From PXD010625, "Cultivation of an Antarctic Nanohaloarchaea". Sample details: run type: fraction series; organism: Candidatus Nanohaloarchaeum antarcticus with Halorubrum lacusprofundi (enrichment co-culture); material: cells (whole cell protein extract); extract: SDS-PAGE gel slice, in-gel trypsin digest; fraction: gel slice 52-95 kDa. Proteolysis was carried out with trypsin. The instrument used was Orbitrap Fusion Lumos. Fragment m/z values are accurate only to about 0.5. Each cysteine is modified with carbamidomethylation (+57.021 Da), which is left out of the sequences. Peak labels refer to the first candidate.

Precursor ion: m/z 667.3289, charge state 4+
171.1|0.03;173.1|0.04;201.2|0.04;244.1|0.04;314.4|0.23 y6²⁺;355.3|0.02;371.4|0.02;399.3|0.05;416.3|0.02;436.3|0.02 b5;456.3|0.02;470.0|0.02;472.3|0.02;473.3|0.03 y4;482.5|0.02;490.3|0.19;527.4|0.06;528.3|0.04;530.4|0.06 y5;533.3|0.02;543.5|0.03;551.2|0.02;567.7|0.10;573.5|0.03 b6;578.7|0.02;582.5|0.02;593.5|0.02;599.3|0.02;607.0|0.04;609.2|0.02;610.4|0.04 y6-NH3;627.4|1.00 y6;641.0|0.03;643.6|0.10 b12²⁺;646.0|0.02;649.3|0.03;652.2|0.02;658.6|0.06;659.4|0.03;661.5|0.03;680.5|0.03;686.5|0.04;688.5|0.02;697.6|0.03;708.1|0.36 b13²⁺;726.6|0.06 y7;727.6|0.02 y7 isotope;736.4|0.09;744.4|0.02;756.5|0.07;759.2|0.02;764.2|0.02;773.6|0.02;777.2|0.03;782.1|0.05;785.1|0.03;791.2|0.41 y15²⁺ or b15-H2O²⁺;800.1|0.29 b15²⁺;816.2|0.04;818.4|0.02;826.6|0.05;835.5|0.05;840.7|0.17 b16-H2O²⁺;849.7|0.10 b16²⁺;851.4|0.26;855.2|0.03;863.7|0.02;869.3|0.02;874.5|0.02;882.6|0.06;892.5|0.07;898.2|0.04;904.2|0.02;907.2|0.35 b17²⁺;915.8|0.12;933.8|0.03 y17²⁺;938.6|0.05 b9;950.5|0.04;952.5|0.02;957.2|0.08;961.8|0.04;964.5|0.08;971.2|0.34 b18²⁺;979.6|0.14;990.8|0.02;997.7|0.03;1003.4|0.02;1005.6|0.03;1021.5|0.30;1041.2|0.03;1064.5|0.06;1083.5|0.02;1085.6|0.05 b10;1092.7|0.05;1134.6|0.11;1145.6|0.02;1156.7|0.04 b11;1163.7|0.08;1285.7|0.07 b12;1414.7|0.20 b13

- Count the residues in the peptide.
  25 residues long.

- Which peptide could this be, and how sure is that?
  AGPPIHDLHFAEEPSVDQVPGPNSR (0.99)

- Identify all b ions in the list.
  b5, b6, b9, b10, b11, b12, b13, b15, b16, b17 and b18.

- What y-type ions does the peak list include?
  y4, y5, y6, y7 and y17.

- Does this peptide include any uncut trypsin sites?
  Missed cleavages: none.